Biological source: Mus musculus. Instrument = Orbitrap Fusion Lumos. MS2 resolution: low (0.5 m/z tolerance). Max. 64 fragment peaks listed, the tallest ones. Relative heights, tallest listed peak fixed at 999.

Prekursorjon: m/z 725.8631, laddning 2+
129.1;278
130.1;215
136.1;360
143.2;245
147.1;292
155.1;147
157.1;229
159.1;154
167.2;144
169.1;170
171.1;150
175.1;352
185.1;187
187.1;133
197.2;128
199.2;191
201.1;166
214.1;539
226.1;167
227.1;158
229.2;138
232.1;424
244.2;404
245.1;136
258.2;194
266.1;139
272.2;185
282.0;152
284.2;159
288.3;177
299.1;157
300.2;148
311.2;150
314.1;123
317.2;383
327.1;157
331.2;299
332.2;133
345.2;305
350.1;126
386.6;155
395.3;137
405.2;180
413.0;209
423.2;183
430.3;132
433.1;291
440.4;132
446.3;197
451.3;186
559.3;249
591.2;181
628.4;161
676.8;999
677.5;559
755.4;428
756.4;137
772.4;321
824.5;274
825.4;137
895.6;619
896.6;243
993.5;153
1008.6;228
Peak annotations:
m/z 244.2: y2
m/z 331.2: y3
m/z 446.3: y4
m/z 559.3: y5
m/z 755.4: y7
m/z 993.5: y9
m/z 175.1: b2
m/z 232.1: b3
m/z 345.2: b4
m/z 129.1: y1-H2O
m/z 314.1: y3-NH3
m/z 824.5: y8-H3PO4
m/z 895.6: y9-H3PO4
m/z 1008.6: y10-H3PO4
m/z 157.1: b2-H2O
m/z 214.1: b3-H2O
m/z 327.1: b4-H2O
m/z 440.4: b5-H2O
m/z 317.2: a4
m/z 430.3: a5
m/z 147.1: y1 or a2
m/z 676.8: precursor-H3PO4²⁺
m/z 756.4: y7+i
m/z 825.4: y8-H3PO4+i
m/z 896.6: y9-H3PO4+i
Peptide call: SSGLLAS(ph)PVLDSPK
Estimated probability: 0.99
Elemental formula: C60H104N15O24P
Theoretical neutral mass: 1449.7116 Da
Share of listed intensity explained: 51%
Source protein: Pleckstrin homology domain-containing family M member 3 (Plekhm3, Q8BM47)
Species: Mus musculus
Neutral mass: 1449.712 Da